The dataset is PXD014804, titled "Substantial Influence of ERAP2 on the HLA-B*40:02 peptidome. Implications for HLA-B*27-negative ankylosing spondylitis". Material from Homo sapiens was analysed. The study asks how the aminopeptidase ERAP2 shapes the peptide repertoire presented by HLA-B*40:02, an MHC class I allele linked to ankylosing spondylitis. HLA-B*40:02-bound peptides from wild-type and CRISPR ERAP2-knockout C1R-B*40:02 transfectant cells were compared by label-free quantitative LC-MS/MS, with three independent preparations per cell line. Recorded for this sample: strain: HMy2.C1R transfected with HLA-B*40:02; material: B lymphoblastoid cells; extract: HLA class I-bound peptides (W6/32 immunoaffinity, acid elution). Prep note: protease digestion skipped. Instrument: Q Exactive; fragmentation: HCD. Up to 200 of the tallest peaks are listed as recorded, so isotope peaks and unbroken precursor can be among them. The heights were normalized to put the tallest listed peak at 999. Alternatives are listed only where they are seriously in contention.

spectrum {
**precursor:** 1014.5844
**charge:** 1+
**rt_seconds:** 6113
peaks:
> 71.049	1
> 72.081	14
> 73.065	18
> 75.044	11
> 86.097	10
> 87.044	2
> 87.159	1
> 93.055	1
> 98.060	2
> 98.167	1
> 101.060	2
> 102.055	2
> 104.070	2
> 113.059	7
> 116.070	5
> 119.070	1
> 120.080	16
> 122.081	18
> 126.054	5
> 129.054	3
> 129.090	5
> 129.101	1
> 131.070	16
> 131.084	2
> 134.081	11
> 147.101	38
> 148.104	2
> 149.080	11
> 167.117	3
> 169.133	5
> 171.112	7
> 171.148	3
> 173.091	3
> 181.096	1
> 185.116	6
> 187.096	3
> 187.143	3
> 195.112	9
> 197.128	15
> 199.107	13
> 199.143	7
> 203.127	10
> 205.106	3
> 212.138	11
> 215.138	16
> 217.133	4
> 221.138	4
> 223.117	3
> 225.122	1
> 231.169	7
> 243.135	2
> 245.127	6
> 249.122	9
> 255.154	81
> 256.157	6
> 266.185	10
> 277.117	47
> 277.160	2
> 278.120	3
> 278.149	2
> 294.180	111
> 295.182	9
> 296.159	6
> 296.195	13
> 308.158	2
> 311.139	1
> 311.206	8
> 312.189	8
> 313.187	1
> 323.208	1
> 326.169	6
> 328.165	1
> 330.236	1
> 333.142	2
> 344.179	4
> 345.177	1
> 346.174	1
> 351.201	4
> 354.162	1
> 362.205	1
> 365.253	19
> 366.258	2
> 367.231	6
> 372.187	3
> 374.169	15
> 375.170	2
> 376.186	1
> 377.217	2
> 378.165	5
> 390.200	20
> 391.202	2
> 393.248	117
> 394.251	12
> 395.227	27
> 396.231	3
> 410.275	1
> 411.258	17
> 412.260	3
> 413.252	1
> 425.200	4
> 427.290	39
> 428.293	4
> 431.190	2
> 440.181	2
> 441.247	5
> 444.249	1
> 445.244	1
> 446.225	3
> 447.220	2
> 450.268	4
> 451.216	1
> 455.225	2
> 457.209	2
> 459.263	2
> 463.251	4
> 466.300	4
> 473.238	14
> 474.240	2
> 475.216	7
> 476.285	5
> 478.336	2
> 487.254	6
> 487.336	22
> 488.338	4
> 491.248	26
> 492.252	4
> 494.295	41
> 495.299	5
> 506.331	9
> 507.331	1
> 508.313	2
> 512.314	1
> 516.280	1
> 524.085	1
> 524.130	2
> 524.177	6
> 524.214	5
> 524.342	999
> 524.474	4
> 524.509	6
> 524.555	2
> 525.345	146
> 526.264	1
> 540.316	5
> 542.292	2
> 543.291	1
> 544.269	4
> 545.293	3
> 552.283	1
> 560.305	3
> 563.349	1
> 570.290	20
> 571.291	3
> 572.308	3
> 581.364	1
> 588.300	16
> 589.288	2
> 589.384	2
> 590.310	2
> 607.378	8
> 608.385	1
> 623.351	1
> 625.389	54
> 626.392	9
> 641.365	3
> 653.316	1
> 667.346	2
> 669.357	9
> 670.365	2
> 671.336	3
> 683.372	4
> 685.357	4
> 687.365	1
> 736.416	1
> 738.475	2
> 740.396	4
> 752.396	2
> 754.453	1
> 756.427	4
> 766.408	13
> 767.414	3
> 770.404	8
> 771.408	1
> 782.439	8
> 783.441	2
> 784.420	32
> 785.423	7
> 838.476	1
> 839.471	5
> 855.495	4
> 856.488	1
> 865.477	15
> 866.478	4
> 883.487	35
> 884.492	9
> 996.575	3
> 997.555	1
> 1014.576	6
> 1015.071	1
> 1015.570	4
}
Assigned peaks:
231.17,y2 +VL
330.24,y3 +V
427.29,y4 +P
524.34,y5 +P
625.39,y6 +T
738.48,y7 +I
277.12,b2 +FE
390.20,b3 +I
491.25,b4 +T
588.30,b5 +P
685.36,b6 +P
784.42,b7 +V
883.49,b8 +V
607.38,y6-H2O
473.24,b4-H2O
570.29,b5-H2O
667.35,b6-H2O
766.41,b7-H2O
865.48,b8-H2O
249.12,a2
362.21,a3
463.25,a4
560.31,a5
756.43,a7
855.50,a8
996.58,parent-H2O
997.56,parent-NH3
1014.58,parent
167.12,internal PP-CO
169.13,internal PV-CO
171.11,internal TP-CO
171.15,internal VV-CO
181.10,internal TP-H2O
187.14,internal IT-CO
195.11,internal PP
197.13,internal PV
199.11,internal TP
199.14,internal VV
215.14,internal IT
225.12,internal EI-H2O
243.14,internal EI
278.15,internal TPP-H2O
294.18,internal PPV
296.16,internal TPP
296.20,internal PVV
312.19,internal ITP
326.17,internal EIT-H2O
344.18,internal EIT
393.25,internal PPVV
395.23,internal TPPV
72.08,imm. V
86.10,imm. L/I
102.06,imm. E
120.08,imm. F
278.12,b2 isotope
295.18,internal PPV isotope
391.20,b3 isotope
394.25,internal PPVV isotope
396.23,internal TPPV isotope
428.29,y4 isotope
474.24,b4-H2O isotope
492.25,b4 isotope
571.29,b5-H2O isotope
608.39,y6-H2O isotope
626.39,y6 isotope
767.41,b7-H2O isotope
785.42,b7 isotope
866.48,b8-H2O isotope
884.49,b8 isotope
1015.57,parent isotope
Sequences that fit:
  FEITPPVVL | 0.99
Modified residues: none | Formula: C50H79N9O13 | Explained intensity: 70% | Bond coverage: 7 of 8 | Neutral mass: 1013.577 Da | Order not fixed by the main ion series: F1-E2